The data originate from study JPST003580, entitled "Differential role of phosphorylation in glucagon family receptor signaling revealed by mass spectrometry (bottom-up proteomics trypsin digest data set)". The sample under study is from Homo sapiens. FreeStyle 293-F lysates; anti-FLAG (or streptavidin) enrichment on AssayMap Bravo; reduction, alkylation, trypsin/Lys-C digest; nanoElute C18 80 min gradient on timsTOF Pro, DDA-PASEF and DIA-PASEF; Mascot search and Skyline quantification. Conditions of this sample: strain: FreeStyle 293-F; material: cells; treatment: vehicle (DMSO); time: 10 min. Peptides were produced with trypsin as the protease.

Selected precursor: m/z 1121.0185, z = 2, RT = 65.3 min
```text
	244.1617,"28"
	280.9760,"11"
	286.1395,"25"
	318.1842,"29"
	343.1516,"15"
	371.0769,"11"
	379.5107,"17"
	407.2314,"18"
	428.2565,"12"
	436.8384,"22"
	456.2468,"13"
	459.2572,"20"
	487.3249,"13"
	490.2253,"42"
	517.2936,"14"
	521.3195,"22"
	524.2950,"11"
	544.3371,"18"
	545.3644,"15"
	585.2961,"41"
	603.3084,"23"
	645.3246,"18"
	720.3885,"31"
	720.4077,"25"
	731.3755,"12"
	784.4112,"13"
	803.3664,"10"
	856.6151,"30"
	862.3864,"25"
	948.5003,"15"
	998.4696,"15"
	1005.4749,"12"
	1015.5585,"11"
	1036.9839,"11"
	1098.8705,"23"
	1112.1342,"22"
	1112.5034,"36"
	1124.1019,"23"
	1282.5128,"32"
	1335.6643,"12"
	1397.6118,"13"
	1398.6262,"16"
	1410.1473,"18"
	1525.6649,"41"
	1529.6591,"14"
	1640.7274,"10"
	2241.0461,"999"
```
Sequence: LGDGLFLQC(+57.02)C(+57.02)EEVAELYPK
Assignment confidence: 90%
Runners-up: none in contention
Molecular formula: C99H153N23O32S2; Precursor error: -12.0 ppm; Matched intensity: 68%; Protein: Isocitrate dehydrogenase [NAD] subunit beta, mitochondrial (IDH3B, O43837); Neutral mass: 2240.022 Da
Assigned peaks: [(244.1617, "y2+"), (286.1395, "b3+"), (407.2314, "y3+"), (456.2468, "b5+"), (585.2961, "b6-H2O+"), (603.3084, "b6+"), (720.3885, "y6+"), (948.5003, "y8+"), (1112.5034, "p-NH3++"), (1397.6118, "y11+"), (1398.6262, "y11+ M+1"), (1525.6649, "y12+"), (2241.0461, "p+")]